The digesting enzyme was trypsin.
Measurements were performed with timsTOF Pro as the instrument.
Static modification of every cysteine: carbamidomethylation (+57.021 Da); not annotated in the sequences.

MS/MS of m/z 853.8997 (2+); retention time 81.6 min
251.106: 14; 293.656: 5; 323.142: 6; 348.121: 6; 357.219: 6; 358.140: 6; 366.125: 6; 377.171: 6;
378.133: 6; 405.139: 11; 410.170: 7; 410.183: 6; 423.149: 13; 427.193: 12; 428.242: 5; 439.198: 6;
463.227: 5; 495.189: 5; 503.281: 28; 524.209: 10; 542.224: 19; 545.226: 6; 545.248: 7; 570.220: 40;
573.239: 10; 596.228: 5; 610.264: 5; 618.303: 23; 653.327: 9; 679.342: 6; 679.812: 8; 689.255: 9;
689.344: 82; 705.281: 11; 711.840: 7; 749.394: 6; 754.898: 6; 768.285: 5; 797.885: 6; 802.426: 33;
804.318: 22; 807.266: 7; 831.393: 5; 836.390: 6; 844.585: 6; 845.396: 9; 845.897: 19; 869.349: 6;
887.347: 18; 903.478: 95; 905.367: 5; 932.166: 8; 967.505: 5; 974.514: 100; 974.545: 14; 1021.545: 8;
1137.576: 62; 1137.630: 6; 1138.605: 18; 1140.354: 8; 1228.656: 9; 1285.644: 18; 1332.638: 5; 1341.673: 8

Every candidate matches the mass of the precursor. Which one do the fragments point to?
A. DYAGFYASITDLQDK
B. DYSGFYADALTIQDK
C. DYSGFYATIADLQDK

C (DYSGFYATIADLQDK). Compare the matched b and y ions: 3 for A, 9 for B and 13 for C.

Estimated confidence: confident, 99%
What each peak is:
- a_2, 251.106
- b_3-H2O, 348.121
- b_3, 366.125
- b_4-H2O, 405.139
- b_4, 423.149
- int. GFYA, 439.198
- y_4, 503.281
- a_5, 542.224
- b_5, 570.220
- y_5, 618.303
- y_6, 689.344
- y_7, 802.426
- b_7, 804.318
- precursor-NH3^2, 845.396
- precursor-NH3^2 M+1, 845.897
- b_8-H2O, 887.347
- y_8, 903.478
- b_8, 905.367
- y_9, 974.514
- y_10, 1137.576
- y_12, 1341.673